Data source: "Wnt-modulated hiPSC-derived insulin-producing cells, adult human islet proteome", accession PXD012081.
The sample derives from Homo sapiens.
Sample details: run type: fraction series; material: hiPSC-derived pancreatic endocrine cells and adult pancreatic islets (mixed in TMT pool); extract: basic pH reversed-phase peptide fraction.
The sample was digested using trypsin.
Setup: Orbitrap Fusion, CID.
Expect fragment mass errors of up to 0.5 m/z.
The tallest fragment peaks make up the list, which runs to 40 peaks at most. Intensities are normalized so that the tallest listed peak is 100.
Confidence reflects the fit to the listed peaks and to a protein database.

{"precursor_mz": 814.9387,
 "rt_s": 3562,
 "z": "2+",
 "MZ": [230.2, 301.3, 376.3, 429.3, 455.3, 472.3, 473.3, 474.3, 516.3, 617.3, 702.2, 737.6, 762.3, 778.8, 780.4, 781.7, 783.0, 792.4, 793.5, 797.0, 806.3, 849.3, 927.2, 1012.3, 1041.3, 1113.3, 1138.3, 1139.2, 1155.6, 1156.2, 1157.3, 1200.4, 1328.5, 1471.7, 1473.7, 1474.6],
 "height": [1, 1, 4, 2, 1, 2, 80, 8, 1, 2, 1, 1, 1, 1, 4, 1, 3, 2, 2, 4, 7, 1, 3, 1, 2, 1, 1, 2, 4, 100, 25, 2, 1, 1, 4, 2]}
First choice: [+229.1629]-AQSTYFNDPK[+229.1629]
How sure: 99%
Chemical formula: C68[13C]8H115N15[15N]2O22 | Theoretical neutral mass: 1627.8612 Da | Precursor error: +1.0 ppm | Share of listed intensity explained: 83% | Cleavages seen: 7 of 9 | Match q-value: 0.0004 | Precursor neutral mass: 1627.863 Da
Fragment annotation: y1 376.3, b2 429.3, y2 473.3, y2 13C 474.3, b4 617.3, y4 702.2, b5 780.4, b6 927.2, b7 1041.3, b8-NH3 1139.2, b8 1156.2, b8 13C 1157.3